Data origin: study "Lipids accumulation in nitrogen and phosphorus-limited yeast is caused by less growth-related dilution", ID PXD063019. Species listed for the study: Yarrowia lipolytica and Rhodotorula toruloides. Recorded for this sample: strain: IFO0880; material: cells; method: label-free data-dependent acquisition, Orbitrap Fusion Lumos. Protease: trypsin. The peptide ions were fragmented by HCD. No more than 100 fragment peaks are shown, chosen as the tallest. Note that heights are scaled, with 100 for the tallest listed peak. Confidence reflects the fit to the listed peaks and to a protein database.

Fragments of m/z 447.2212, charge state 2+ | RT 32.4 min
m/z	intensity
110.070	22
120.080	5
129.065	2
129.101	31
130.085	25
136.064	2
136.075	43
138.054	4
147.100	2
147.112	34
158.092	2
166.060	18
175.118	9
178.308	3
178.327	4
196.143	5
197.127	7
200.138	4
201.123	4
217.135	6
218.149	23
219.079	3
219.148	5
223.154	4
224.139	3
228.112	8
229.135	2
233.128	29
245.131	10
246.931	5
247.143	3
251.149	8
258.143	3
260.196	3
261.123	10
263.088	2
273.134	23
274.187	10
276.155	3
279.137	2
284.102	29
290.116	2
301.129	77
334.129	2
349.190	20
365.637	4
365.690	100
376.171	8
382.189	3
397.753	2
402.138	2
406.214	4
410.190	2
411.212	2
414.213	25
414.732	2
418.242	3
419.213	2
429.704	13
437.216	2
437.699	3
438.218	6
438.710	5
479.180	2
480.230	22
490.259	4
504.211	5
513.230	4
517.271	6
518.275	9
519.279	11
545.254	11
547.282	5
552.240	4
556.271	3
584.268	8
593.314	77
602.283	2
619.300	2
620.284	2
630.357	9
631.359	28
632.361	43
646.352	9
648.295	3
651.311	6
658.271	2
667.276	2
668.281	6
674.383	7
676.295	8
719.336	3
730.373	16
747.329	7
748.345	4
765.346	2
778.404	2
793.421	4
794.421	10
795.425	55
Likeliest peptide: YHLMMAK - 99%
Error: -2.3 ppm
Intensity explained: 57%
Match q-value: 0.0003
Measured neutral mass: 892.428 Da
What each peak is:
immonium H: 110.070
y1-H2O: 129.101
y1-NH3: 130.085
immonium Y: 136.075
y1: 147.112
y2-H2O: 200.138
y2-NH3: 201.123
int(LM-CO): 217.135
y2: 218.149
int(HL-CO): 223.154
int(LM): 245.131
int(HL): 251.149
int(MM): 263.088
b4++: 273.134
b2: 301.129
y3: 349.190
y6++: 365.690
int(LMM): 376.171
int(HLM): 382.189
b3: 414.213
prec-H2O++: 438.218
prec-NH3++: 438.710
y4: 480.230
int(HLMM): 513.230
b4: 545.254
y5: 593.314
a5: 648.295
b5: 676.295
a6: 719.336
y6: 730.373
b6: 747.329